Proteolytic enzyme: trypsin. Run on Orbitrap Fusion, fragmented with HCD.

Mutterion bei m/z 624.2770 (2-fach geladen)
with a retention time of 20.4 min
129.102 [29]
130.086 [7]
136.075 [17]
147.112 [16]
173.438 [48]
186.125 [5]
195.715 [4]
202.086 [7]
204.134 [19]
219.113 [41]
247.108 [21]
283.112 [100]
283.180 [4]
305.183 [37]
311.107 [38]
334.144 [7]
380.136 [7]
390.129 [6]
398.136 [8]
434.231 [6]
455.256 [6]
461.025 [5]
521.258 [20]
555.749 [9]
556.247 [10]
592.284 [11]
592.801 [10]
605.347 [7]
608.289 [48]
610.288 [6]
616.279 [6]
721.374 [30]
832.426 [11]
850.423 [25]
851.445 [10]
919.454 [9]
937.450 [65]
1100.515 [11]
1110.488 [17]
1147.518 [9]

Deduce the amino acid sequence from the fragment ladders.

The uncharged mass of the precursor at m/z 624.2770 (2+) is 1246.539 Da.

y series | from C-terminus | start H2O + H+ (19.018):
y1 147.112: +128.094 = K
y2 204.134: +57.022 = G
y3 305.183: +101.049 = T
y4 434.231: +129.048 = E
y5 521.258: +87.027 = S
y6 608.289: +87.031 = S
y7 721.374: +113.085 = L/I
y8 850.423: +129.049 = E
y9 937.450: +87.027 = S
y10 1100.515: +163.065 = Y
Going from the last y ion to the whole peptide (MH+): 147.03 = M(+15.99)

Start at 1.007 (a proton) and follow the b series from the N-terminus:
b2 311.107: +310.100 = possibly M(+15.99) + Y
b3 398.136: +87.029 = S

The assignment is M[+15.9949]YSELSSETGK, and calculation gives its mass as 1246.539 Da. The ladders do not distinguish L from I.

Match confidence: 99%
Matched peaks: 129.102 -> y1-H2O | 130.086 -> y1-NH3 | 136.075 -> imm Y | 147.112 -> y1 | 186.125 -> y2-H2O | 204.134 -> y2 | 247.108 -> b2-CH4SO | 283.112 -> a2 | 305.183 -> y3 | 311.107 -> b2 | 398.136 -> b3 | 434.231 -> y4 | 521.258 -> y5 | 608.289 -> y6 | 721.374 -> y7 | 850.423 -> y8 | 937.450 -> y9 | 1100.515 -> y10